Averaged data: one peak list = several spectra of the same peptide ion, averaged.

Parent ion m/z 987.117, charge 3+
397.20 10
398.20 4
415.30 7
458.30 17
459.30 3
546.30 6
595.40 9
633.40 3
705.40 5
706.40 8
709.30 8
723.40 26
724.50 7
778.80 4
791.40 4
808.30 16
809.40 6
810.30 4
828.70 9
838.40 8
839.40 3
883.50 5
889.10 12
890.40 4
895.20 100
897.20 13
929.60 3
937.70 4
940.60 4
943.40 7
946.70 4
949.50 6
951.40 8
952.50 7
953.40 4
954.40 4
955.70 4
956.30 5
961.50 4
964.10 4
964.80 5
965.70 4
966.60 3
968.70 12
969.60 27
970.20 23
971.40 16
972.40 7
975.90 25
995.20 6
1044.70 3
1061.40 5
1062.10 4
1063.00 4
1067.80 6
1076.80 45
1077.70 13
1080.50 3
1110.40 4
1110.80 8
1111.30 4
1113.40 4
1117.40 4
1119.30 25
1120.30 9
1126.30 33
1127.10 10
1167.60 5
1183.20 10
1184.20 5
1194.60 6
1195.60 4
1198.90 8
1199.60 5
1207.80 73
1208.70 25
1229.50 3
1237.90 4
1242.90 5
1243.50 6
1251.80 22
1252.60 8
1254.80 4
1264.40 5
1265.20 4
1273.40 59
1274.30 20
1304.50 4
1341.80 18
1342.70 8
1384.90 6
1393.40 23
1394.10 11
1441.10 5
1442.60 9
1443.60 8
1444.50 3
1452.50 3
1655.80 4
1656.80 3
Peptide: NYHMYVYPVHWQFNELDQHPADR (prob. 0.99)
Calculated monoisotopic mass: 2958.3296 Da
Cleavages seen: 17 of 22
From protein: SPARC-like protein 1 (Sparcl1, P24054)
Location: 554-576
Protein's organism: Rattus norvegicus
Stretches of unproven order: N1-Y2, W11-F13, P20-D22
Assignments: b(3)-H2O 397.20; b(3) 415.30; y(4) 458.30; y(4) iso1 459.30; b(4) 546.30; y(5) 595.40; y(6)-H2O 705.40; y(6)-NH3 706.40; b(5) 709.30; y(6) 723.40; y(6) iso1 724.50; b(6)-NH3 791.40; b(6) 808.30; b(6) iso1 809.40; y(13)++ 828.70; y(7) 838.40; y(7) iso1 839.40; b(13)++ 883.50; y(21)+++ 895.20; y(14)++ 897.20; b(14)++ 940.60; y(15)++ 946.70; y(8) 951.40; b(7)-NH3 954.40; y(16)++ 995.20; y(17)++ 1076.80; y(9) 1080.50; b(17)++ 1119.30; y(18)++ 1126.30; b(9) 1167.60; b(18)++ 1183.20; y(10) 1194.60; y(10) iso1 1195.60; y(19)++ 1207.80; b(19)++ 1251.80; y(20)++ 1273.40; y(21)++ or y(11) 1341.80; b(22)++ 1393.40; y(13) 1655.80; y(13) iso1 1656.80

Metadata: Species of origin: Rattus norvegicus. Fragment ions were generated by CID. The fragment scans are low resolution (about ±0.5 m/z).